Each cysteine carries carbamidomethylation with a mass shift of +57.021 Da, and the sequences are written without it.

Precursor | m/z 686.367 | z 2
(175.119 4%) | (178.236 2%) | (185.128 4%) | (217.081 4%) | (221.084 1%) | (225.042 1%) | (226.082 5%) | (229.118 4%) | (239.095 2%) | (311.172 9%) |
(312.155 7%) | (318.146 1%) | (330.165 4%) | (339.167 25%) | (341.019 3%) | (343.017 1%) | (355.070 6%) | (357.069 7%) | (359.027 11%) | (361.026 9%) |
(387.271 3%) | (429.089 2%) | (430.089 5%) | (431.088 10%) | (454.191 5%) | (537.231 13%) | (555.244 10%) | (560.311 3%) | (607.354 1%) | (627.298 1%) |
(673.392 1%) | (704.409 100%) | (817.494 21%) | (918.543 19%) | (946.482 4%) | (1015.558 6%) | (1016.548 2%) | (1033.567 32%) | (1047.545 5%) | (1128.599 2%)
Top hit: GN[Ammonia-loss]AIDTLPGYIVR
Est. probability: 0.70
Precursor neutral mass: 1370.719 Da
Labelled peaks: 175.119 -> y1 | 185.128 -> internal AI | 217.081 -> internal DT | 226.082 -> b3 | 229.118 -> internal ID | 311.172 -> a4 | 312.155 -> internal IDT-H2O | 318.146 -> internal PGY | 330.165 -> internal IDT | 339.167 -> b4 | 387.271 -> y3 | 454.191 -> b5 | 537.231 -> b6-H2O | 555.244 -> b6 | 607.354 -> y5 | 704.409 -> y6 | 817.494 -> y7 | 918.543 -> y8 | 1015.558 -> y9-H2O | 1016.548 -> y9-NH3 | 1033.567 -> y9

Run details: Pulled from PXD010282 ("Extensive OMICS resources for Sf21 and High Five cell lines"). Species in the dataset: Spodoptera frugiperda and Trichoplusia ni. Sample conditions: strain: High Five; material: cells; extract: tryptic peptides, high pH reversed-phase prefractionated; method: MaxQuant Andromeda peak list, HCD FTMS. The digestion used trypsin. Where isotope peaks gave a fragment's charge, it was converted to its singly charged m/z.